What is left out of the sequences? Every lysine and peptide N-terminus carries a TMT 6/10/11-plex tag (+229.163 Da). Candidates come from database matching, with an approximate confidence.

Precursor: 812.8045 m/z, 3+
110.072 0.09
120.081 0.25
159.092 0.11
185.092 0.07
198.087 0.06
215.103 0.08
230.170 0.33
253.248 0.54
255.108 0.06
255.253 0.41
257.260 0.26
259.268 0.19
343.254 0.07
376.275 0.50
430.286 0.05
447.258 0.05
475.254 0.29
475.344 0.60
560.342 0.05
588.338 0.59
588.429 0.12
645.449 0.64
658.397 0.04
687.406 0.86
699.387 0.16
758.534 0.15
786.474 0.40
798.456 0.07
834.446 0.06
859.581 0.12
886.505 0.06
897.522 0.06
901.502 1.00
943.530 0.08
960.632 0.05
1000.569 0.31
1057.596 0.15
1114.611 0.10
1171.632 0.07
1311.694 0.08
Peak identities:
- 120.081: imm F
- 215.103: internal VD
- 230.170: whole tag
- 376.275: y1
- 447.258: a2
- 475.254: b2
- 475.344: y2
- 560.342: a3
- 588.338: b3
- 588.429: y3
- 645.449: y4
- 687.406: b4
- 758.534: y5
- 786.474: b5
- 859.581: y6
- 901.502: b6
- 960.632: y7
- 1000.569: b7
- 1057.596: b8
- 1114.611: b9
- 1171.632: b10
- 1311.694: b12-H2O
What it could be: {"NMLVVDVGGGTGFTTLGIVK": "99%"}
Mods: only the fixed ones
Molecular formula: C104[13C]8H188N24[15N]2O31S
Mass error: +2.2 ppm
Share of listed intensity explained: 73%
Bond coverage: 16 of 19
Protein match: MPBQ/MBSQ family SAM-binding methyltransferase profile domain-containing protein (KIW84_061622, A0A9D4W4Q2)

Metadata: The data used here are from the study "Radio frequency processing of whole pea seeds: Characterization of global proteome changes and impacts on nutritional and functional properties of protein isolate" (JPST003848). Organism(s): Lathyrus oleraceus subsp. oleraceus. For digestion, trypsin was used. The instrument in this experiment was Q Exactive.